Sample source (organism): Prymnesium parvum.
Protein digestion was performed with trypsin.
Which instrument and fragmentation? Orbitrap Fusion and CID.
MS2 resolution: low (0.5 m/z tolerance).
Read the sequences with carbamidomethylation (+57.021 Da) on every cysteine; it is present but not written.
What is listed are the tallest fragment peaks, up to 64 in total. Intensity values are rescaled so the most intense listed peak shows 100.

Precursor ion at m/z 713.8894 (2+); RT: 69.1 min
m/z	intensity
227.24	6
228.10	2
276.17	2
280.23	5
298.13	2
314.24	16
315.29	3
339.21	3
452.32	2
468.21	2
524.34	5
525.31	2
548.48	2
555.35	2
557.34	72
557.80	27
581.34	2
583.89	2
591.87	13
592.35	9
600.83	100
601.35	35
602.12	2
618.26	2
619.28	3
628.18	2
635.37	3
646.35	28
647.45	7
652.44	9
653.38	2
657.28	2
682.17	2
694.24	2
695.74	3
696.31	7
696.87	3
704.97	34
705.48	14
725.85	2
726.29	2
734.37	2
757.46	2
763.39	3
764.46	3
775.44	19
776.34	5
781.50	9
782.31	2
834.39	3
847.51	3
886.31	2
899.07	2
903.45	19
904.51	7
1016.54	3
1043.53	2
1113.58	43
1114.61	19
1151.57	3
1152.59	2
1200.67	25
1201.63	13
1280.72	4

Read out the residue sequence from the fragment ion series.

The precursor at m/z 713.8894 with charge 2+ has a neutral mass of 1425.764 Da.

The y-ion series, read from the C-terminus, with a start of 19.018 (water plus a proton):
y2 276.17: +257.15 = maybe A + W, or C(+57.02) + P, or E + K/Q, or R + T; order not shown
y 646.35: +370.18 = a gap (residues unknown)
y 775.44: +129.09 = E
y 903.45: +128.01 = K/Q
y 1016.54: +113.09 = L/I
y 1113.58: +97.04 = P
y 1200.67: +87.09 = S
From the end of the y ladder to the whole peptide (MH+): 226.10 = maybe E + P, or L/I + L/I; order not shown

b ions, from the N-terminus, starting at a proton (1.007):
b2 227.24: +226.23 = maybe E + P, or L/I + L/I; order not shown
b3 314.24: +87.00 = S
b5 524.34: +210.10 = maybe L/I + P; order not shown
b6 652.44: +128.10 = K/Q
b7 781.50: +129.06 = E
b 1151.57: +370.07 = a gap (residues unknown)
b 1280.72: +129.15 = E
Spacing between the final b ion and MH+ minus water: 128.04 = K/Q

Reading, N- to C-terminus: [gap 226.23]SPL(K/Q)E[gap 370.07]E(K/Q) (unresolved stretches are given as masses). L is written for L/I.

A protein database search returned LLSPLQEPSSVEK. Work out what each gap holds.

226.23: LL, 226.168 by calculation
370.07: PSSV, 370.185 by calculation
The whole peptide comes to 1425.772 Da, against 1425.764 measured.

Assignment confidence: 99%
Fragment assignments: 600.83 = y11^2, 557.34 = y10^2, 1113.58 = y10, 704.97 = prec-18^2, 646.35 = y6, 1200.67 = y11, 775.44 = y7, 1114.61 = y10 13C, 903.45 = y8, 314.24 = b3, 591.87 = y11-18^2, 1201.63 = y11 13C, 781.50 = b7, 652.44 = b6, 904.51 = y8 13C, 647.45 = y6 13C, 227.24 = b2, 776.34 = y7 13C, 524.34 = b5, 1280.72 = b12, 1151.57 = b11, 764.46 = b7-17, 1016.54 = y9, 763.39 = b7-18, 635.37 = b6-17, 782.31 = b7 13C, 653.38 = b6 13C, 452.32 = y8^2, 276.17 = y2, 525.31 = b5 13C, 1152.59 = b11 13C